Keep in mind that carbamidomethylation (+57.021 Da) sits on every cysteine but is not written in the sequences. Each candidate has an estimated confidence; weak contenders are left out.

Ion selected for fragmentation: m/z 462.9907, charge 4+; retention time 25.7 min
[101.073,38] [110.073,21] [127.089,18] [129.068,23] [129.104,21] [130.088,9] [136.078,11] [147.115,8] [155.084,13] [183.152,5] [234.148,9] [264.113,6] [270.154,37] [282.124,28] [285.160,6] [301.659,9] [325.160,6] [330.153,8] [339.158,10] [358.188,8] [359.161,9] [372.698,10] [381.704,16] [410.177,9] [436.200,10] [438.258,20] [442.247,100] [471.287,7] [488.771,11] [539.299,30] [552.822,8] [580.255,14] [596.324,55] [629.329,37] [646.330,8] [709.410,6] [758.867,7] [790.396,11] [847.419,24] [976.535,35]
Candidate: RSNSGT(-18.01)CYNQRPIVSK [20%]; alternatively RSNS(-18.01)GTCYNQRPIVSK [15%]; alternatively other [65%]
Neutral mass: 1847.934 Da
Matched peaks, assuming the first:
[101.073,38][Imm-Q] [110.073,21][?] [127.089,18][?] [129.068,23][?] [129.104,21][y1-H2O] [130.088,9][y1-NH3] [136.078,11][Imm-Y] [147.115,8][y1] [155.084,13][?] [183.152,5][?] [234.148,9][y2] [264.113,6][?] [270.154,37][?] [282.124,28][?] [285.160,6][?] [301.659,9][?] [325.160,6][?] [330.153,8][?] [339.158,10][?] [358.188,8][b3] [359.161,9][?] [372.698,10][?] [381.704,16][?] [410.177,9][?] [436.200,10][b11³⁺] [438.258,20][?] [442.247,100][?] [471.287,7][y8²⁺] [488.771,11][?] [539.299,30][?] [552.822,8][y9²⁺] [580.255,14][?] [596.324,55][?] [629.329,37][?] [646.330,8][?] [709.410,6][?] [758.867,7][b13²⁺] [790.396,11][?] [847.419,24][?] [976.535,35][?]

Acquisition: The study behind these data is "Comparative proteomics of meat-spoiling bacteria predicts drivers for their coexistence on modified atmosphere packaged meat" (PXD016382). Sample conditions: material: bacterial cells; medium: meat simulation medium; time: exponential growth phase. The protease used was trypsin. The instrument in this experiment was Q Exactive HF-X; ions were fragmented by HCD.